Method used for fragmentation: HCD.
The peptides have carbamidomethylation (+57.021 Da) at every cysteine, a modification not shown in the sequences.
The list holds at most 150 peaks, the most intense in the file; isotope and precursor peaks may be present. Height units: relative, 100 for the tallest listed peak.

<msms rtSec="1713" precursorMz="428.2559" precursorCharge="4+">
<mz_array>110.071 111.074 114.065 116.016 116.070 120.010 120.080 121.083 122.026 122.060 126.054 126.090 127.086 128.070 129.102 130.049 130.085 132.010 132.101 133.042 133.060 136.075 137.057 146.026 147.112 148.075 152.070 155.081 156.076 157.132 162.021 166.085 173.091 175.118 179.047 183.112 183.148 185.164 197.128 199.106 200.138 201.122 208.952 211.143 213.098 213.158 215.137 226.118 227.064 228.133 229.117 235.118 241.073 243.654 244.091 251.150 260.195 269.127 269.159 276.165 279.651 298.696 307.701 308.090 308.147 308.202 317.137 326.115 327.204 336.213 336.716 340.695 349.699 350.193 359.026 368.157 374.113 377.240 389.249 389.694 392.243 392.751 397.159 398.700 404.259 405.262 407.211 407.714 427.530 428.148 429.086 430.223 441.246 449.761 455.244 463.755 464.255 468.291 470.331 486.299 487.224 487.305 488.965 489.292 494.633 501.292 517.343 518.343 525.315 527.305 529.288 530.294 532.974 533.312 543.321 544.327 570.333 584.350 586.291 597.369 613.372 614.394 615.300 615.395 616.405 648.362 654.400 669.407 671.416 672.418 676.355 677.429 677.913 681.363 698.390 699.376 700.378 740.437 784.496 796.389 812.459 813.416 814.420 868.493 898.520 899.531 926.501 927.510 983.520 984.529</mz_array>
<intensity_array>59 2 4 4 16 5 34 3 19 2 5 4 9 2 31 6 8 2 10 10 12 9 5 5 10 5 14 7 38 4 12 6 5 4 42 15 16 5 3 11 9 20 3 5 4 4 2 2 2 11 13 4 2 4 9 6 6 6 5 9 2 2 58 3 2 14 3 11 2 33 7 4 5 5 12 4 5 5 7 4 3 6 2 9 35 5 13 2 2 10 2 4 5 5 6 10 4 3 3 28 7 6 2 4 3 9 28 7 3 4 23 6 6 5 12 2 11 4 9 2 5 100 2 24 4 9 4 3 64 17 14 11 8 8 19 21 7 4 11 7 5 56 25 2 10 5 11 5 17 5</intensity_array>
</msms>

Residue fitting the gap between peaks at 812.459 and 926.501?
A residue mass of 114.043, that of asparagine (N), matches the observed gap of 114.042.

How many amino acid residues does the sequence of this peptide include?
It has 15 residues.

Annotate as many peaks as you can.
147.112: y(1) +K; 404.259: y(3) +TR; 517.343: y(4) +I; 614.394: y(5) +P; 307.701: y(5)(2+); 671.416: y(6) +G; 336.213: y(6)(2+); 784.496: y(7) +L; 392.751: y(7)(2+); 494.633: y(13)(3+); 532.974: y(14)(3+) +D; 229.117: b(2) +ID; 699.376: b(6); 350.193: b(6)(2+); 812.459: b(7) +L; 926.501: b(8) +N; 463.755: b(8)(2+); 129.102: y(1)-H2O; 130.085: y(1)-NH3; 597.369: y(5)-NH3; 298.696: y(5)-H2O(2+); 327.204: y(6)-H2O(2+); 681.363: b(6)-H2O; 455.244: b(8)-NH3(2+); 201.122: a(2); 468.291: int. PITR; 487.224: int. DQSR; 308.202: y(5)(2+) isotope; 336.716: y(6)(2+) isotope; 405.262: y(3) isotope; 464.255: b(8)(2+) isotope; 518.343: y(4) isotope; 533.312: y(14)(3+) isotope; 615.395: y(5) isotope; 672.418: y(6) isotope; 700.378: b(6) isotope; 927.510: b(8) isotope

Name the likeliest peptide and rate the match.
1) IDQSRVLNLGPITRK, 0.99